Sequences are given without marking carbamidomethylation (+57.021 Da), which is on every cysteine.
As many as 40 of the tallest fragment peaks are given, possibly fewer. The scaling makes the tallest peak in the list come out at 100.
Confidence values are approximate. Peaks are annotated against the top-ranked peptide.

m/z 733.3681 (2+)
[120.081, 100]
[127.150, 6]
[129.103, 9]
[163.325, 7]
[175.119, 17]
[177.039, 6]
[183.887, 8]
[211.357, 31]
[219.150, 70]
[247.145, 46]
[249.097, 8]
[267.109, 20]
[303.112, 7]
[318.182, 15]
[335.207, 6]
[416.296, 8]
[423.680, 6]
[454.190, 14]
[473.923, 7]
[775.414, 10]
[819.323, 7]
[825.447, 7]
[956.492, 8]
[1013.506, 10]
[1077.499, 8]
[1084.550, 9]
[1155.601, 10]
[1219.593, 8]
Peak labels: 175.119 (y1), 416.296 (y3), 775.414 (y6), 1219.593 (y11), 247.145 (b2), 318.182 (b3), 1155.601 (y11-CH4SO), 219.150 (a2), 303.112 (internal GMN), 120.081 (Imm-F)
Rank 1: FVAAGMNPM[Oxidation]DLKR
Probability: 90%
Alternatives: FVAAGM[Oxidation]NPMDLKR [5%]
Molecular formula: C63H104N18O18S2 | Precursor mass error: -0.1 ppm | Explained intensity: 62% | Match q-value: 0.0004 | Order not shown by the fragments: F1-V2, A4-N7, P8-D10, L11-K12

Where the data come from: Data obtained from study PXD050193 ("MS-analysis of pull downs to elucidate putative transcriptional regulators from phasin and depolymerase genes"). Organism(s): Cupriavidus necator H16. The enzyme used for digestion was trypsin. The instrument was Q Exactive HF. Charge deconvolution was applied to those fragments whose charge was readable.